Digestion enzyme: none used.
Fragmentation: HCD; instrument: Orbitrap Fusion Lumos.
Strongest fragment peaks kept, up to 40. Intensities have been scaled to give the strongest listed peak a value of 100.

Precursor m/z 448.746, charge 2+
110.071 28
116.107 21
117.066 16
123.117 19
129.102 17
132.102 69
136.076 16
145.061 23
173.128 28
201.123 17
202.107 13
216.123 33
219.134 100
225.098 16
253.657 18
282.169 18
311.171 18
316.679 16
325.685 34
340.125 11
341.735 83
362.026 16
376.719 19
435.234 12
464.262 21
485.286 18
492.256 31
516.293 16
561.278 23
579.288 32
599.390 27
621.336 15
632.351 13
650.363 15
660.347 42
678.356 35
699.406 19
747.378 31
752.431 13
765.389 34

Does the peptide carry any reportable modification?
No.

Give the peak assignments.
| m/z | ion |
|---|---|
| 132.102 | y1+ +L |
| 219.134 | y2+ +S |
| 752.431 | y7+ |
| 376.719 | y7++ |
| 145.061 | b2+ +SG |
| 492.256 | b5+ +PLH |
| 579.288 | b6+ +S |
| 678.356 | b7+ +V |
| 765.389 | b8+ +S |
| 201.123 | y2-H2O+ |
| 561.278 | b6-H2O+ |
| 660.347 | b7-H2O+ |
| 747.378 | b8-H2O+ |
| 117.066 | a2+ |
| 464.262 | a5+ |
| 650.363 | a7+ |
| 225.098 | internal-HS |
| 435.234 | internal-PLHS |
| 621.336 | internal-PLHSVS |
| 110.071 | Imm-H |

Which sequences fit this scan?
SGPLHSVSL
Match probability: 99%

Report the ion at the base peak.
m/z 219.134 is identified as y2+, representing the last 2 residues (SL), charge 1+.

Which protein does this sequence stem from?
Angiomotin-like protein 1 (AMOTL1, Q8IY63), residues 399 to 407.